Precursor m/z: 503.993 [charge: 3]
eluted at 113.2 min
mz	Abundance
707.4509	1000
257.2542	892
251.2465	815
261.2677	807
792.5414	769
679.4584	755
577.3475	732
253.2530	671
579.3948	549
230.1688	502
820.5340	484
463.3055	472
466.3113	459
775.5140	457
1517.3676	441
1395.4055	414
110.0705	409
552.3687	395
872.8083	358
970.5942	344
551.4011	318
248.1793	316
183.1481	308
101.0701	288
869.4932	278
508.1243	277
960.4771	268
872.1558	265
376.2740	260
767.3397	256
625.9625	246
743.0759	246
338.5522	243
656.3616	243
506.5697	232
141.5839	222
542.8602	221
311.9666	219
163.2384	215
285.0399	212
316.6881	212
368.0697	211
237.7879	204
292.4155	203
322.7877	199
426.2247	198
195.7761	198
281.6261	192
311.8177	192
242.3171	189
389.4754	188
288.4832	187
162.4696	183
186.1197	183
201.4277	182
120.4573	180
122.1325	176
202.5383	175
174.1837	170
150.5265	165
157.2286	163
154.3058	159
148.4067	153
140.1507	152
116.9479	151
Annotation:
* 707.4509 = b_6
* 792.5414 = a_7
* 679.4584 = a_6
* 577.3475 = y_3
* 579.3948 = b_5
* 230.1688 = intact tag
* 820.5340 = b_7
* 463.3055 = y_2
* 466.3113 = b_4
* 551.4011 = a_5
* 101.0701 = Q immonium
* 376.2740 = y_1
ID: RPLVLQLINSK(tmt)
Est. probability: 99%
Could also be: none found
Molecular formula: C66[13C]4H125N18[15N]O17
Monoisotopic mass: 1508.9605 Da
Backbone bonds with an ion: 7 of 10
Neutral mass: 1508.957 Da

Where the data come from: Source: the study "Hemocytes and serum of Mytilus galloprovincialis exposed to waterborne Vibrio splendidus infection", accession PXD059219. Derived from Mytilus galloprovincialis. Recorded for this sample: run type: fraction series; material: hemocytes; tmt mix: 5 control and 5 Vibrio splendidus infected pools; fraction: high pH fraction 8. Enzyme used for proteolysis: trypsin. Mass spectrometer: LTQ Orbitrap Elite.